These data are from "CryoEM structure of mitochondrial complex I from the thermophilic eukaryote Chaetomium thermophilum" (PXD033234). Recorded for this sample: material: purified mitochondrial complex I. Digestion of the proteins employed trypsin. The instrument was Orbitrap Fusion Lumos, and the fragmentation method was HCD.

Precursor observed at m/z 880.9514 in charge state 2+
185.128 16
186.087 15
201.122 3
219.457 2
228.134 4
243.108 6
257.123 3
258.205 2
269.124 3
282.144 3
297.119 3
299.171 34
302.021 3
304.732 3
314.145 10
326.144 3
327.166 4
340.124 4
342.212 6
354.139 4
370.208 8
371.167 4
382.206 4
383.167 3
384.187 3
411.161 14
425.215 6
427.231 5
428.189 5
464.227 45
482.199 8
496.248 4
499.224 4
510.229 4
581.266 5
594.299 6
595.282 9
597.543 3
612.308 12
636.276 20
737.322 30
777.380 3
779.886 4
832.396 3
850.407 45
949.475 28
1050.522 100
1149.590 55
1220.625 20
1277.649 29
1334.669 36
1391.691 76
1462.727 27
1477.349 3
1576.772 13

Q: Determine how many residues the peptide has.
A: 19 residues long.

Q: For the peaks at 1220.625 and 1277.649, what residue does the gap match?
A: The interval measures 57.024 and matches glycine (G), residue mass 57.021.

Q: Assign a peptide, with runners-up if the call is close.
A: AINAGGGAVTVLTGDGMTR
Match confidence: 0.99

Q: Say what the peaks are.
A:
| m/z | ion |
|---|---|
| 185.128 | b2 |
| 186.087 | internal NA |
| 201.122 | internal VT |
| 228.134 | internal IN |
| 243.108 | internal NAG |
| 282.144 | b3-NH3 |
| 299.171 | b3 |
| 342.212 | a4 |
| 370.208 | b4 |
| 427.231 | b5 |
| 464.227 | y4 |
| 594.299 | b8-H2O |
| 595.282 | b8-NH3 |
| 612.308 | b8 |
| 636.276 | y6 |
| 737.322 | y7 |
| 779.886 | y17-H2O²⁺ |
| 832.396 | y8-H2O |
| 850.407 | y8 |
| 949.475 | y9 |
| 1050.522 | y10 |
| 1149.590 | y11 |
| 1220.625 | y12 |
| 1277.649 | y13 |
| 1334.669 | y14 |
| 1391.691 | y15 |
| 1462.727 | y16 |
| 1576.772 | y17 |

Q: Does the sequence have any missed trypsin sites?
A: Missed cleavages: none.

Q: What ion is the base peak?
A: The peak at m/z 1050.522 is the ion y10, which here means the last 10 residues (TVLTGDGMTR), charge 1+.